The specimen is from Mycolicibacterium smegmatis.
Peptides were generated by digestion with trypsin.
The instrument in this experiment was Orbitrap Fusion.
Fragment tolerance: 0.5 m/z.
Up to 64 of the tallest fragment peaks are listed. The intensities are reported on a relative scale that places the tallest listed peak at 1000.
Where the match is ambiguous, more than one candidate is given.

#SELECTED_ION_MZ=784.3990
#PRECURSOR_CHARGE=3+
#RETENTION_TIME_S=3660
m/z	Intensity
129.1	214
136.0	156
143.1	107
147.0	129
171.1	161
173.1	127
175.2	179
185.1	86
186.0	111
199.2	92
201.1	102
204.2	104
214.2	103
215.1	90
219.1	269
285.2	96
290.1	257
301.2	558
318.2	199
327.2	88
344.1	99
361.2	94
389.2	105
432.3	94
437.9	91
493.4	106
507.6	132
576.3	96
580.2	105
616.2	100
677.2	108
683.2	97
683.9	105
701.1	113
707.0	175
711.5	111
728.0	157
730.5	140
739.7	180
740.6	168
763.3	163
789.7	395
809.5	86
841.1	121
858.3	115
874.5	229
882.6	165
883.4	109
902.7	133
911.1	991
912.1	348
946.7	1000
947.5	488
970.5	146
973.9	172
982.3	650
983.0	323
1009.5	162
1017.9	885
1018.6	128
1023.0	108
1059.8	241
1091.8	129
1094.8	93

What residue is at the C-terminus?
The residue is arginine (R).

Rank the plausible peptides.
- VAM(ox)AAAGWVIHVDRFPNPNNR, probability 99%

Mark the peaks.
143.1 = a(2) | 171.1 = b(2) | 175.2 = y(1) | 290.1 = a(3) | 318.2 = b(3) | 389.2 = b(4) | 580.2 = b(16)+++ | 711.5 = y(6) | 728.0 = y(19)+++ | 789.7 = y(13)++ | 858.3 = y(7) | 882.6 = y(14)++ | 911.1 = y(15)++ | 946.7 = y(16)++ | 982.3 = y(17)++ | 1017.9 = y(18)++

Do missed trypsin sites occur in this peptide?
Missed cleavages: 1; C-terminal to R14.

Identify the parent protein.
Uncharacterized protein (MSMEI_3860, I7FNN4), residues 72 to 92; the same sequence is also encoded elsewhere (other genes: 1).

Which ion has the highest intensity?
m/z 946.7 corresponds to y(16)++, i.e. the last 16 residues (AGWVIHVDRFPNPNNR), charge 2+.